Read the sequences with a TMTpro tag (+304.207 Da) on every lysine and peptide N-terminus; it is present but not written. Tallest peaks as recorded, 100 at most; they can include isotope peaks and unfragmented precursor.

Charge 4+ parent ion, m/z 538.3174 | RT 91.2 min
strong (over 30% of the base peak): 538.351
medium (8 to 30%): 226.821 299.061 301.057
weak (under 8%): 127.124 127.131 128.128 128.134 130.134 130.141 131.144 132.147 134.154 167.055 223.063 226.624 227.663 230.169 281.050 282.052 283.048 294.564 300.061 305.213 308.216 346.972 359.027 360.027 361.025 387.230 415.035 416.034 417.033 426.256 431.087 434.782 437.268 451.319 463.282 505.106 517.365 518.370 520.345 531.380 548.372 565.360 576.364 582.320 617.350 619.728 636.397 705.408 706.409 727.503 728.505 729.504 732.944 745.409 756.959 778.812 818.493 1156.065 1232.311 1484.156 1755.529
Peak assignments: y1 +K (451.32); y3 +GG (565.36); y4 +A (636.40); y5^2 +H (387.23); y9^2 (617.35); b2 +SA (463.28); b3 +L (576.36); b4 +E (705.41); b5 +L (818.49); a3 (548.37); tag ion (305.21); tag reporter (127.12); tag reporter (127.13); tag reporter (128.13); tag reporter (128.13); tag reporter (130.13); tag reporter (130.14); tag reporter (131.14); tag reporter (132.15); tag reporter (134.15); b4 isotope (706.41)
Putative peptide: SALELVM[Oxidation]TVLHAGGK (45%); or SALEIVM[Oxidation]TVLHAGGK (45%)
Neutral mass: 2149.240 Da

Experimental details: organism=Bdellovibrio bacteriovorus HD100. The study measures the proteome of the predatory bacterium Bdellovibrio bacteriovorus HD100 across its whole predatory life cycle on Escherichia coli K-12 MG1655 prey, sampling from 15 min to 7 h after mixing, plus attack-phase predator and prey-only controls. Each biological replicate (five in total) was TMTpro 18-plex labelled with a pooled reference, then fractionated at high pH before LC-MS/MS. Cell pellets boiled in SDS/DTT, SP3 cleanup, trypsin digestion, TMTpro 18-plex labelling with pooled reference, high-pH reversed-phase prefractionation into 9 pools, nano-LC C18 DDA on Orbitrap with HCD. Experimental condition: strain: HD100 and K-12 MG1655; material: cell pellet; genotype: wild type; medium: Ca/HEPES buffer. Proteins were cut into peptides with trypsin. Spectra were acquired on Orbitrap Fusion Lumos.